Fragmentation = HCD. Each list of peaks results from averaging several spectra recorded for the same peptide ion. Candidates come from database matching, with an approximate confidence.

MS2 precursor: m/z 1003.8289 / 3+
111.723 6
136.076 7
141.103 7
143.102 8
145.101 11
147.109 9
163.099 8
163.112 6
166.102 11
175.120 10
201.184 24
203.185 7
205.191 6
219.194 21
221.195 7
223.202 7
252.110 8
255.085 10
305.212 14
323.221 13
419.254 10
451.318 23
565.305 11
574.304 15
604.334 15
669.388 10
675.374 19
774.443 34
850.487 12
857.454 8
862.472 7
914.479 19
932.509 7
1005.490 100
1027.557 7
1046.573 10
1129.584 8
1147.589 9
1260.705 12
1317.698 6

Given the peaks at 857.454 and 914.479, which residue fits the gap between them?
Between the peaks lies a gap of 57.025, matching glycine (G), for which the residue mass is 57.021.

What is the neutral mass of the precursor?
3008.465 Da. Working: subtract the proton mass 1.00728 from the m/z, then multiply by 3.

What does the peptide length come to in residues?
It has 24 residues.

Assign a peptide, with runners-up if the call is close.
(itraq8)-NGQAVGTNTIGSSEAC(cam)MLGGMAM(ox)K(itraq8)
Assignment confidence: very likely
Other possibilities: (itraq8)-NGQAVGTNTIGSSEAC(cam)MLGGM(ox)AMK(itraq8) [long shot]

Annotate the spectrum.
305.212 whole tag, 419.254 b1, 451.318 y1, 604.334 b3, 669.388 y3, 675.374 b4, 774.443 b5, 850.487 y6-CH4SO, 857.454 y5, 914.479 y6, 932.509 b7, 1027.557 y7, 1046.573 b8, 1129.584 b9-H2O, 1147.589 b9, 1260.705 b10, 1317.698 b11

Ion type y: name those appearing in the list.
y1, y3, y5, y6 and y7.

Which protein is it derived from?
Glutamate decarboxylase alpha (gadA, P69908), residues 115 to 138; it is shared, with other genes numbering 1.

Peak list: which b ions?
b1, b3, b4, b5, b7, b8, b9, b10 and b11.